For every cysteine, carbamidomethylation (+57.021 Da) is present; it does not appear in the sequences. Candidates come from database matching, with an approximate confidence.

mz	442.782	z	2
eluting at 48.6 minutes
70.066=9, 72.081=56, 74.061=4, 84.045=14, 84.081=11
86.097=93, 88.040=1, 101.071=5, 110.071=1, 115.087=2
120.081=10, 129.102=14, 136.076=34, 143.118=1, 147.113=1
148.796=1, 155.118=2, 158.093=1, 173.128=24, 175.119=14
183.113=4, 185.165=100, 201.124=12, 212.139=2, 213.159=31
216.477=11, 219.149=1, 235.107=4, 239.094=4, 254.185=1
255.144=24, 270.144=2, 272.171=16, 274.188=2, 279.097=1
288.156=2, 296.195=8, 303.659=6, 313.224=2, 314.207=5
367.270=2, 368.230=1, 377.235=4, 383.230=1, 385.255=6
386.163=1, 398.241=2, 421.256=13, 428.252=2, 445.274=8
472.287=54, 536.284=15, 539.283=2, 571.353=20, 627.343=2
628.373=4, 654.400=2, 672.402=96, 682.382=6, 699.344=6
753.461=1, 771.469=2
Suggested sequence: LVTVSLPR (0.99)
PTMs: none; Calculated monoisotopic mass: 883.5491 Da; Share of listed intensity explained: 75%; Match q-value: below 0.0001; Taxon: Streptococcus mutans
Annotated peaks:
immonium P 70.066
immonium V 72.081
immonium T 74.061
immonium L/I 86.097
y1-NH3 158.093
internal VT-CO 173.128
y1 175.119
internal VT-H2O 183.113
a2 185.165
internal VT 201.124
b2 213.159
y2-NH3 255.144
internal TVS-H2O 270.144
y2 272.171
internal TVS 288.156
b3-H2O 296.195
b3 314.207
y3-NH3 368.230
y7-H2O++ 377.235
y3 385.255
y4 472.287
y5 571.353
y6 672.402
y7-H2O 753.461
y7 771.469

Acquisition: This sample is of Streptococcus mutans serotype C origin. Protein cleavage by trypsin. Instrument = Q Exactive HF.